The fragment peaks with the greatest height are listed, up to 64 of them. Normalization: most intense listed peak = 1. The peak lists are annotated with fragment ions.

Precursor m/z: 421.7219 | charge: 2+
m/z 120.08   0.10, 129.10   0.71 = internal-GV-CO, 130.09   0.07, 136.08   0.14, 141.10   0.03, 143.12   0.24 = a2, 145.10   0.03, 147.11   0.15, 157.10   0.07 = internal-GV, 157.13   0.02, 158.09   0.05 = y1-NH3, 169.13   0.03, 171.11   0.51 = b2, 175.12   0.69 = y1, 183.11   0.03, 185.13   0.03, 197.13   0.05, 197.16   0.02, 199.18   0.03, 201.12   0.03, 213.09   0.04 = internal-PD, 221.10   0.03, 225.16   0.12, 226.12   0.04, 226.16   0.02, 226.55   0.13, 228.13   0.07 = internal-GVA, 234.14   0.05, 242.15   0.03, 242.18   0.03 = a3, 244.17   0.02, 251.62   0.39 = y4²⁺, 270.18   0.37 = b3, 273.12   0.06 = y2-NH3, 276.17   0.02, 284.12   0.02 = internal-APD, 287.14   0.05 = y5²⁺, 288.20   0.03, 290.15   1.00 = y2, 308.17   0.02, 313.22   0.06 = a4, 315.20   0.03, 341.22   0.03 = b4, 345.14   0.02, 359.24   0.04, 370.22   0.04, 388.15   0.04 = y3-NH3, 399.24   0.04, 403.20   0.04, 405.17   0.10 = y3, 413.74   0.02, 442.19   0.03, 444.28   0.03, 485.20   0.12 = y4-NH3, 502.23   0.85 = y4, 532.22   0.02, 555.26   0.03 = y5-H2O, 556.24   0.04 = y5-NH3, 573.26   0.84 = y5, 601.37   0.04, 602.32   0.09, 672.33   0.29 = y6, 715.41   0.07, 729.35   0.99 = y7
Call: LGVAPDDR
Estimated confidence: almost certain
Precursor mass error: -0.2 ppm | Explained intensity: 81% | Bonds covered: 7 of 7 | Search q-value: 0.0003 | From protein: PpiC domain-containing protein (Ferpe_0049, H9U9L8) | Taxon: Fervidobacterium pennivorans | Observed mass: 841.429 Da

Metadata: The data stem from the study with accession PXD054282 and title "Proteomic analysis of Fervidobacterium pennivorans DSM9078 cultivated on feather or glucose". This sample is of Fervidobacterium pennivorans DSM 9078 origin. Recorded for this sample: strain: DSM 9078; genome: CP003260. Protease: trypsin. Instrument used: Orbitrap Exploris 480.